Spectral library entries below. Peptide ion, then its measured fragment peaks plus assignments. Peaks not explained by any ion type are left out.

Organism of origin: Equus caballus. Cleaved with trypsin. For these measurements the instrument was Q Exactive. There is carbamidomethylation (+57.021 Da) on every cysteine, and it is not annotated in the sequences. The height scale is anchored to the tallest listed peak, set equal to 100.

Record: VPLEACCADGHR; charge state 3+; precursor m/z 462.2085
133.043; 61 (C(cam) immonium)
158.092; 15 (y1-NH3)
169.134; 15 (a2)
175.119; 78 (y1)
197.129; 17 (b2)
312.178; 8 (y2)
340.186; 23 (int PLE)
369.199; 100 (y3)
411.223; 23 (int PLEA)
439.254; 9 (b4)
484.226; 49 (y4)
555.264; 31 (y5)
571.254; 8 (int PLEAC)
698.269; 8 (y6-NH3)
715.296; 27 (y6)
875.324; 13 (y7)
946.362; 20 (y8)
1075.399; 8 (y9)
Confidence: almost certain, 99%